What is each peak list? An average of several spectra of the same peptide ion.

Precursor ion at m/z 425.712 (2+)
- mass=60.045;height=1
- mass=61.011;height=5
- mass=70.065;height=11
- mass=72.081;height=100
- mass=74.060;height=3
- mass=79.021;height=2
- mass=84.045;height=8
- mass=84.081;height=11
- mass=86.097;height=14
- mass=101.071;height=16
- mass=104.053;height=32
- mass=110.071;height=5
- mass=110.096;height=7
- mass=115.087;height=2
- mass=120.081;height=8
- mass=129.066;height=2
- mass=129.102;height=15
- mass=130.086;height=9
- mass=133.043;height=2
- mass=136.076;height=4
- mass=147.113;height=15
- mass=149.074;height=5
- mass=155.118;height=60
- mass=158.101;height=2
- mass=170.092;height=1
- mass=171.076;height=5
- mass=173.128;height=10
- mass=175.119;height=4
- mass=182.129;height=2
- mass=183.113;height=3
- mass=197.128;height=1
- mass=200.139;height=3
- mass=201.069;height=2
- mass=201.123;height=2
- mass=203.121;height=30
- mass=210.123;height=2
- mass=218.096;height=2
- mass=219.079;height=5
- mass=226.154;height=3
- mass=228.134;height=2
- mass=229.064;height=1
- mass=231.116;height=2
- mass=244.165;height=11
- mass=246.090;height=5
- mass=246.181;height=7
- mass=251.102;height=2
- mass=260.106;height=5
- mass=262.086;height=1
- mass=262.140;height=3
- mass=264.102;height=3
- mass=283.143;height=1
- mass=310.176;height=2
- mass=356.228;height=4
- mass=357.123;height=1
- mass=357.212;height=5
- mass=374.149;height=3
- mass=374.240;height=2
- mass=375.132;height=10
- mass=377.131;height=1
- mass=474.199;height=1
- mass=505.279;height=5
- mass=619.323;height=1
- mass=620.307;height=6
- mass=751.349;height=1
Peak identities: y(1) = 147.11, y(2) = 246.18, y(3) = 374.24, y(4) = 505.28, y(5) = 620.31, y(6) = 751.35, b(2) = 231.12, y(1)-H2O = 129.10, y(1)-NH3 = 130.09, y(3)-H2O = 356.23, y(3)-NH3 = 357.21, a(2) = 203.12, QV-CO internal = 200.14, QV internal = 228.13, MQ internal = 260.11, N[+0.9840]MQ internal = 375.13, N[+0.9840]MQV internal = 474.20, Imm-V = 72.08, Imm-Q-NH3 = 84.05, Imm-K-NH3 = 84.08, Imm-Q = 101.07, Imm-M = 104.05
What it could be:
1. VMN[+0.9840]MQVK (confidence 0.99)
Mods: deamidation on N3; Elemental formula: C35H63N9O11S2; Intensity explained: 58%; Backbone bonds with an ion: 6 of 6; Order not shown by the fragments: none

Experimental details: Organism of origin: Escherichia coli. Fragmentation method: HCD.